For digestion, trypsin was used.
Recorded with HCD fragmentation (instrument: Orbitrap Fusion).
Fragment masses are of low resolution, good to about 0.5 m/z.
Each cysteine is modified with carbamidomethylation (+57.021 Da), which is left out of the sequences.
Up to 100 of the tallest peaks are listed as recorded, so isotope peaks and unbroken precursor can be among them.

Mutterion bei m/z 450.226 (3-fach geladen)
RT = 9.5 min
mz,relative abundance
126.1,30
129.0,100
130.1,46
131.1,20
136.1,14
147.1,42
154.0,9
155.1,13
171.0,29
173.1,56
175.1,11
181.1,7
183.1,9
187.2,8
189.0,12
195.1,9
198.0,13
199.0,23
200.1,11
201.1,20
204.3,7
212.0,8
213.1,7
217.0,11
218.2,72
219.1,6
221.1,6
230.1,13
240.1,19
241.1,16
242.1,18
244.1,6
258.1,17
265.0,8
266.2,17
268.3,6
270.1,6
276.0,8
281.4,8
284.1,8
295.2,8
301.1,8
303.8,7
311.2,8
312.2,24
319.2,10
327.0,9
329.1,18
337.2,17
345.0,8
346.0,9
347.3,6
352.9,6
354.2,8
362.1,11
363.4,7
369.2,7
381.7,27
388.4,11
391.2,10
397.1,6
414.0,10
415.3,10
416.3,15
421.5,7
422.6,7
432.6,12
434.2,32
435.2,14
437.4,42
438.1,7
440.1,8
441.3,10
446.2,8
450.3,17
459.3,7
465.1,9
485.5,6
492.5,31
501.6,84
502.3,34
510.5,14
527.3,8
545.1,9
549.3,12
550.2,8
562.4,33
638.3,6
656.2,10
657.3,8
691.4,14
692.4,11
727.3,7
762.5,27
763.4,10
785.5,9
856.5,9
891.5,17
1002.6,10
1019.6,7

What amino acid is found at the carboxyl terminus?
K = lysine.

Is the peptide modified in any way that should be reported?
No reportable modification.

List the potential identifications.
ESLQEAEKSEAK, probability 0.99

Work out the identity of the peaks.
501.6 (b_9++); 218.2 (y_2); 437.4 (y_8-H2O++); 147.1 (y_1); 562.4 (y_5); 434.2 (y_4); 381.7 (y_7++); 762.5 (y_7); 312.2 (b_3-H2O); 201.1 (y_2-NH3); 891.5 (y_8); 416.3 (y_4-H2O); 691.4 (y_6); 510.5 (y_9++); 217.0 (b_2); 763.4 (y_7 M+1); 446.2 (y_8++); 1019.6 (y_9); 347.3 (y_3)

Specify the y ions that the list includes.
y1, y2, y3, y4, y5, y6, y7, y8 and y9.

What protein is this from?
Monocarboxylate transporter 1 (SMCT1, B2CZF5), residues 212 to 223 (not unique: other genes encoding it, 4).

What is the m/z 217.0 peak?
For m/z 217.0, the assignment is b_2: the first 2 residues (ES), charge 1+.

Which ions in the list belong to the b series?
b2 and b9.